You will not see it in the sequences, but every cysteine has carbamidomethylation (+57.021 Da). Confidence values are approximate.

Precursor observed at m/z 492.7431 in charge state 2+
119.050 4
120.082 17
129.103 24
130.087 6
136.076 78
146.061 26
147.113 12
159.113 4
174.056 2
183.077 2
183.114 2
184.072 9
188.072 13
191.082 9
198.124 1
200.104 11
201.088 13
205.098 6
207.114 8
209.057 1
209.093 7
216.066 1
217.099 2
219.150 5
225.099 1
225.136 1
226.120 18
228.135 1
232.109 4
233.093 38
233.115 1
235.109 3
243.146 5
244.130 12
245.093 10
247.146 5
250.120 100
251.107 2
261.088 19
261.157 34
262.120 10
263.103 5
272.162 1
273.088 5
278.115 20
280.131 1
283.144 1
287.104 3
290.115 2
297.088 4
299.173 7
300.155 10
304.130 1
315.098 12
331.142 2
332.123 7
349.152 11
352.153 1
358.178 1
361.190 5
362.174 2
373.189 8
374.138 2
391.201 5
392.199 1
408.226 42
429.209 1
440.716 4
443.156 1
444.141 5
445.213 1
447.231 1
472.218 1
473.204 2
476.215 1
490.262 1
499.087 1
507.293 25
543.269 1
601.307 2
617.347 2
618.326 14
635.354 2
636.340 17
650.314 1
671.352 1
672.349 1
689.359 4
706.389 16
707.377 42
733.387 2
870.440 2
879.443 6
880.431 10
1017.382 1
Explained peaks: 250.120 is a2; 136.076 is imm. Y; 408.226 is y3; 707.377 is y6; 261.157 is y2; 507.293 is y4; 129.103 is y1-18; 278.115 is b2; 261.088 is b2-17; 120.082 is imm. F; 636.340 is y5; 201.088 is internal AQ[Deamidated]; 244.130 is y2-17; 147.113 is y1; 349.152 is b3; 300.155 is internal AQ[Deamidated]V; 262.120 is internal FN; 207.114 is internal YA-28; 332.123 is b3-17; 130.087 is y1-17; 391.201 is y3-17; 243.146 is y2-18; 247.146 is internal VF; 219.150 is internal VF-28; 361.190 is internal VFN; 235.109 is internal YA; 331.142 is b3-18; 870.440 is y7
Suggested sequence: NYAQ[Deamidated]VFNK
Conf.: almost certain, 99%
Alternatives: none
PTMs: deamidation on Q4
Elemental formula: C45H65N11O14
Calculated mass: 983.4712 Da
Precursor error: +0.4 ppm
Cleavages seen: 7 of 7
Protein: eIF5-mimic protein 1 (BZW2, Q9Y6E2)
Position in protein: 110-117
Precursor neutral mass: 983.472 Da

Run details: Sample origin: Homo sapiens. The protein sample was treated with trypsin for digestion. Fragmentation was carried out by HCD.